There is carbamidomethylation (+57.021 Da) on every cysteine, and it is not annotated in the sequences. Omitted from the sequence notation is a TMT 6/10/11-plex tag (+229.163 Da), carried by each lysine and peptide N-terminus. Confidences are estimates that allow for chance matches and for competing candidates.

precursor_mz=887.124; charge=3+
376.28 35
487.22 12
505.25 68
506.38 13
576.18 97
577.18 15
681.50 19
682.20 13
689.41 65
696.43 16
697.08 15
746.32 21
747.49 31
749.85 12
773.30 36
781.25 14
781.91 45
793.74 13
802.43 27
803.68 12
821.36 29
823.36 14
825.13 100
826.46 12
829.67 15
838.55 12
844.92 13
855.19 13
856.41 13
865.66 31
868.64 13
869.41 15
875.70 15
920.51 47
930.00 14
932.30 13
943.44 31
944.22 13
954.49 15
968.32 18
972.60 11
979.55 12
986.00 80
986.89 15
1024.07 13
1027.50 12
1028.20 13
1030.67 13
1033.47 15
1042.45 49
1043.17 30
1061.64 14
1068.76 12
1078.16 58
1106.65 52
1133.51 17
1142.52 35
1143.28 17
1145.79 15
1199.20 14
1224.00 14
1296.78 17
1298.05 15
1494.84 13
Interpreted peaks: 376.28 (y1 +K) | 505.25 (y2 +E) | 576.18 (y3 +A) | 689.41 (y4 +L) | 802.43 (y5 +I) | 773.30 (b6) | 943.44 (b8 +LG) | 1106.65 (b9 +Y) | 821.36 (b14(2+)) | 986.00 (b17(2+) +SEI) | 1042.45 (b18(2+) +L) | 1078.16 (b19(2+) +A) | 1142.52 (b20(2+) +E) | 487.22 (y2-H2O) | 869.41 (b7-NH3) | 920.51 (b16-H2O(2+)) | 1033.47 (b18-H2O(2+)) | 1133.51 (b20-H2O(2+)) | 506.38 (y2 isotope) | 577.18 (y3 isotope)
Match: ATAGQDLGYTTDAM[+15.9949]SEILAEK - 90%
Theoretical neutral mass: 2658.3464 Da; Share of listed intensity explained: 50%; Backbone bonds with an ion: 9 of 20; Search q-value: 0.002; Protein: Flavodoxin-ferredoxin fusion protein (PAPYR_13542, A0ABQ8UFS8); Residues: 95-115; Organism: Paratrimastix pyriformis; Neutral mass: 2658.350 Da; Specificity: one end was not made by the enzyme; Residues whose order the peaks leave open: A1-D6, L7-G8, T10-M14, S15-E16

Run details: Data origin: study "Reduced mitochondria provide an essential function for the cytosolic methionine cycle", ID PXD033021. The sample derives from Paratrimastix pyriformis. Recorded for this sample: material: cells; tmt channels: differential centrifugation subcellular fractions (LOPIT). enzyme=trypsin. MS instrument: Orbitrap Fusion | fragmentation: CID. MS2 resolution: low (0.5 m/z tolerance).